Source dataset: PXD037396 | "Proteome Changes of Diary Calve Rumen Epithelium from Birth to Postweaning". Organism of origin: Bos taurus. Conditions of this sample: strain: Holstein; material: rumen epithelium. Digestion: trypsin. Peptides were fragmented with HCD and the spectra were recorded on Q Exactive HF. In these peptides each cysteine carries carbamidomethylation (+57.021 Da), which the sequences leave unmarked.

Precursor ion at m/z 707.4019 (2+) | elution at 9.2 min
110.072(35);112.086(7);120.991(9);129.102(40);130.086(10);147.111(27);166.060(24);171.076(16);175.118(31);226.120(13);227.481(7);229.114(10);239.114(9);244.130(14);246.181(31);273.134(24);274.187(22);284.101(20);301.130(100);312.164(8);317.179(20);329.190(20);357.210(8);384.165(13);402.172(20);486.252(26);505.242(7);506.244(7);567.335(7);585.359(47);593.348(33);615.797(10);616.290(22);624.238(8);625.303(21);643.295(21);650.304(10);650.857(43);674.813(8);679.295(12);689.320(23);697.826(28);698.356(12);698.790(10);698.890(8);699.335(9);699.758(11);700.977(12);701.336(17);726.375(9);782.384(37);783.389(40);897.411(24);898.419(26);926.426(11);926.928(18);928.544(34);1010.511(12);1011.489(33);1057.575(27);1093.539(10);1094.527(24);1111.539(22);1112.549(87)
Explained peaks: 147.111 [y1 +K], 246.181 [y2 +V], 585.359 [y5 +PLE], 928.544 [y8 +SQK], 1057.575 [y9 +E], 593.348 [y10(2+) +K], 650.857 [y11(2+) +D], 229.114 [b2 +ID], 357.210 [b3 +K], 486.252 [b4 +E], 701.336 [b6 +SQ], 129.102 [y1-H2O], 130.086 [y1-NH3], 567.335 [y5-H2O], 698.890 [prec-NH3(2+)]
Top candidate: IDKESQKPLEVK
Match confidence: very high, 99%
Next best: none close
PTMs: none | Chemical formula: C62H108N16O21 | Calculated monoisotopic mass: 1412.7875 Da | Precursor mass error: +1.2 ppm | Share of listed intensity explained: 27% | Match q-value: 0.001 | Species: Bos taurus | Neutral mass: 1412.789 Da